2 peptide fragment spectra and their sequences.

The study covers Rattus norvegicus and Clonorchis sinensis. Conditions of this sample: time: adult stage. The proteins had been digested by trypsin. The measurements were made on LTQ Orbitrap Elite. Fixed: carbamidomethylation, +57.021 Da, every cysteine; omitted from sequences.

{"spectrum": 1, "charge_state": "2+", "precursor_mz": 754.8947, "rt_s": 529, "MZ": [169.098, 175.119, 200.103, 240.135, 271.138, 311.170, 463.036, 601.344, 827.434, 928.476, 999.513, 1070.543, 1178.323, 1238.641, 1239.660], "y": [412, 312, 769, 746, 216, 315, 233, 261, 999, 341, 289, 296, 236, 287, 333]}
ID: AQAPAAATPAAAPSTGR
Confidence: fairly confident
Error: +0.4 ppm | Explained intensity: 70% | Neutral mass: 1507.775 Da
Interpreted peaks:
mz,ion
169.098,AP internal
175.119,y(1)
200.103,b(2)
271.138,b(3)
311.170,APAA internal
827.434,y(9)
928.476,y(10)
999.513,y(11)
1070.543,y(12)
1238.641,y(14)

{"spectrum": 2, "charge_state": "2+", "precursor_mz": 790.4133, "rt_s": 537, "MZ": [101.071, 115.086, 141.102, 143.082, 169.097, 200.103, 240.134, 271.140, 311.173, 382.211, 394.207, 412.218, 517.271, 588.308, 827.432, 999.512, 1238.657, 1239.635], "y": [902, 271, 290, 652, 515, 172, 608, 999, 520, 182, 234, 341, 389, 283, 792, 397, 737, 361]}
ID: AAQAPAAATPAAAPSTGR
Confidence: fairly confident
Error: +0.4 ppm | Explained intensity: 91% | Neutral mass: 1578.812 Da
Interpreted peaks:
mz,ion
101.071,imm. Q
115.086,a(2)
141.102,AP-CO internal
143.082,b(2)
169.097,AP internal
200.103,AQ internal
240.134,APA internal
271.140,b(3)
311.173,APAA internal
412.218,PAAAT internal
517.271,y(5)
588.308,y(6)
827.432,y(9)
999.512,y(11)
1238.657,y(14)